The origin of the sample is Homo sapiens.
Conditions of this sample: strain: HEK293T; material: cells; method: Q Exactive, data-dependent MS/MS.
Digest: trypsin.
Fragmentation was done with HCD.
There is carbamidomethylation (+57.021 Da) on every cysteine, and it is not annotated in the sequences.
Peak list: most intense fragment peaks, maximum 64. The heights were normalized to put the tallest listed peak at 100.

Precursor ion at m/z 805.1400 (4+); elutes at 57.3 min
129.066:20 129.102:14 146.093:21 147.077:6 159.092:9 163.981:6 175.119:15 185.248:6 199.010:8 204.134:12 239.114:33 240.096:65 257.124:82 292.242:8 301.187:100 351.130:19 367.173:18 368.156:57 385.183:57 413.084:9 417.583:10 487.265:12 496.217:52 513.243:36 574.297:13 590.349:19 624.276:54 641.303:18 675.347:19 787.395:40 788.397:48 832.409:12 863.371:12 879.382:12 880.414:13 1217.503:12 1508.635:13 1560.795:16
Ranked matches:
#1 QQQQQQQQQQQQQQQQQQHVTSWPGK selected as M+1 (0.90)
Chemical formula: C132H206N48O47
Matched intensity: 67%
Bond coverage: 9 of 25
Protein: Vascular endothelial zinc finger 1 (VEZF1, Q14119)
Protein positions: 337-362
Taxon: Homo sapiens
Measured neutral mass: 3216.531 Da (M+1 peak)
Assigned peaks: 204.134 y2, 301.187 y3, 487.265 y4, 574.297 y5, 675.347 y6, 257.124 b2, 385.183 b3, 513.243 b4, 641.303 b5, 129.102 y1-18, 239.114 b2-18, 240.096 b2-17, 367.173 b3-18, 368.156 b3-17, 496.217 b4-17, 624.276 b5-17, 159.092 imm. W